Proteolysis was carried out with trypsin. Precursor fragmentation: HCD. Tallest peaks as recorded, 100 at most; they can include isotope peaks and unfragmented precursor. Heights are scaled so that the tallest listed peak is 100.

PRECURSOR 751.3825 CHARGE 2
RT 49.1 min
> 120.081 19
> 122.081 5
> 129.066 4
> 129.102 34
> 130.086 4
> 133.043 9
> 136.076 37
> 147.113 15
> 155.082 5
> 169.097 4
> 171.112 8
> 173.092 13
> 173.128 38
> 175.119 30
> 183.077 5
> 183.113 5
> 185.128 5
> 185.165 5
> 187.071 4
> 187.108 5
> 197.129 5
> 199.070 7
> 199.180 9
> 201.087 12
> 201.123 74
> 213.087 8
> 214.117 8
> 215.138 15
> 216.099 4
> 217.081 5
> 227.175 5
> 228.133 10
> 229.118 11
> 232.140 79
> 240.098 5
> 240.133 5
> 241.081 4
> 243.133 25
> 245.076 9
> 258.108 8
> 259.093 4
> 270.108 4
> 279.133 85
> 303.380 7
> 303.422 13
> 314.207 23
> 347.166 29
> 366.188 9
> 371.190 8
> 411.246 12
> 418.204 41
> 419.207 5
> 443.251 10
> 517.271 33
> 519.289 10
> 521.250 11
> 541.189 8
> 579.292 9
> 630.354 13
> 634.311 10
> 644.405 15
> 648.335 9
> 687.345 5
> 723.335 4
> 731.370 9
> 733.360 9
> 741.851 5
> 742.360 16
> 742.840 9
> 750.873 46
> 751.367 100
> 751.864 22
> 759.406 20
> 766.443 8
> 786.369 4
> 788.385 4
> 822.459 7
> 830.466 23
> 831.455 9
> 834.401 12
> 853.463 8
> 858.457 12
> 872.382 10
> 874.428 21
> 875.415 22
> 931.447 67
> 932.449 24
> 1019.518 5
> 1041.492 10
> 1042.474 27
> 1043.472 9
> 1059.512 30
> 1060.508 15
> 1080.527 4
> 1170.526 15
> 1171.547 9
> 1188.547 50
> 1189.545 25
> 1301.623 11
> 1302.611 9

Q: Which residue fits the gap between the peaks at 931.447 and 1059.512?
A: Measured gap 128.065 versus residue mass 128.059: a match to glutamine (Q).

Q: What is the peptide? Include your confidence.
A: SLIEQGDEIVAN[Deamidated]GR - 0.99

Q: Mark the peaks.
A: int(VA) = 171.112; a2 = 173.128; y1 = 175.119; b2-H2O = 183.113; int(AN[Deamidated]) = 187.071; int(LI-CO) = 199.180; b2 = 201.123; int(IE-CO) = 215.138; int(DE-CO) = 217.081; int(LI) = 227.175; y2 = 232.140; int(EQ-H2O) = 240.098; int(IE) = 243.133; int(DE) = 245.076; int(EQ) = 258.108; b3 = 314.207; y3 = 347.166; int(IEQ) = 371.190; y4 = 418.204; y4 iso1 = 419.207; b4 = 443.251; y5 = 517.271; y10-H2O++ = 521.250; y6 = 630.354; y8 = 874.428; y9 = 931.447; y9 iso1 = 932.449; y10-H2O = 1041.492; y10-NH3 = 1042.474; y10-NH3 iso1 = 1043.472; y10 = 1059.512; y10 iso1 = 1060.508; y11-H2O = 1170.526; y11 = 1188.547; y11 iso1 = 1189.545; y12 = 1301.623